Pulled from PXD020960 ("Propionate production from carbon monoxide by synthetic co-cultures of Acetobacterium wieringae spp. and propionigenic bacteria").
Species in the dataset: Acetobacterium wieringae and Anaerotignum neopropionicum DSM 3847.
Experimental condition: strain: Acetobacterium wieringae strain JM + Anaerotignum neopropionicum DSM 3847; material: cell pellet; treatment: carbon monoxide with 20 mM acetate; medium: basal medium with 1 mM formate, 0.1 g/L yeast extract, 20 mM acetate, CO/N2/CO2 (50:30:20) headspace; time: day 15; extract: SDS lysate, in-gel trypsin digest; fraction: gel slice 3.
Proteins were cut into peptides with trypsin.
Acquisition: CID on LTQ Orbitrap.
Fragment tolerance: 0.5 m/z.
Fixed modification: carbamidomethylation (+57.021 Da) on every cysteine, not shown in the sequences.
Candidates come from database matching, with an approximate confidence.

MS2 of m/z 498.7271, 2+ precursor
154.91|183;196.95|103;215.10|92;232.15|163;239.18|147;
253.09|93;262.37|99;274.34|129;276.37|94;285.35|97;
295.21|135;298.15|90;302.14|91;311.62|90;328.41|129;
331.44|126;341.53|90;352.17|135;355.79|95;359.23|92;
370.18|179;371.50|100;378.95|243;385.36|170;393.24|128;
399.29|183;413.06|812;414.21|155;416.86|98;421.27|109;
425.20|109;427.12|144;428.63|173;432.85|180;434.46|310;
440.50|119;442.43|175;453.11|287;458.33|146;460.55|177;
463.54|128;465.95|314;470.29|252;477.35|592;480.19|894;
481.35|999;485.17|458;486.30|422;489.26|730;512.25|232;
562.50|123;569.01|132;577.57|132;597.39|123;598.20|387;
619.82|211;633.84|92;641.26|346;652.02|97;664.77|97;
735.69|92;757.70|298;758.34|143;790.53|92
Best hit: AANVELCGY (prob. 50%)
Neutral mass: 995.440 Da
Fragment matches:
239.18: y(2)+ or b(3)-H2O+
399.29: y(3)+
485.17: b(5)+
489.26: prec-H2O++
512.25: y(4)+
598.20: b(6)+
641.26: y(5)+
758.34: b(7)+